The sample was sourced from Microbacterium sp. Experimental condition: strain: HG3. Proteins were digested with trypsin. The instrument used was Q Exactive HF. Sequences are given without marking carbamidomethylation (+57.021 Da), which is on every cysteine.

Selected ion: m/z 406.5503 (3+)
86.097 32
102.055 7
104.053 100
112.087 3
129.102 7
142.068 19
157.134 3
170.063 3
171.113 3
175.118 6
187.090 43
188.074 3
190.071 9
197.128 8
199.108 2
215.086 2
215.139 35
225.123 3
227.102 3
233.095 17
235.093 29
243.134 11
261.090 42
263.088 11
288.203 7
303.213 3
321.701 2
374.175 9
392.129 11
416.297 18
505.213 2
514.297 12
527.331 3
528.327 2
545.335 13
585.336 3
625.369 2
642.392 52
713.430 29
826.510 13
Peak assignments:
| m/z | ion |
|---|---|
| 303.213 | y2 +RK |
| 416.297 | y3 +L |
| 545.335 | y4 +E |
| 642.392 | y5 +P |
| 321.701 | y5^2+ |
| 713.430 | y6 +A |
| 826.510 | y7 +I |
| 263.088 | b2 +MM |
| 392.129 | b3 +E |
| 505.213 | b4 +I |
| 129.102 | y1-H2O |
| 527.331 | y4-H2O |
| 625.369 | y5-NH3 |
| 235.093 | a2 |
| 199.108 | internal-PE-CO |
| 215.139 | internal-EI-CO |
| 225.123 | internal-EI-H2O |
| 227.102 | internal-PE |
| 233.095 | internal-ME-CO |
| 243.134 | internal-EI |
| 261.090 | internal-ME |
| 374.175 | internal-MEI |
| 86.097 | L/I immonium |
| 102.055 | E immonium |
| 104.053 | M immonium |
| 112.087 | R-NH3 immonium |
Rank 1: MMEIAPELRK (almost certain)
Modifications: none
Chemical formula: C52H92N14O15S2
Monoisotopic mass: 1216.6308 Da
Precursor mass error: -1.4 ppm
Matched intensity: 79%
Backbone bonds with an ion: 7 of 9
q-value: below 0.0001
Residues whose order the peaks leave open: R9-K10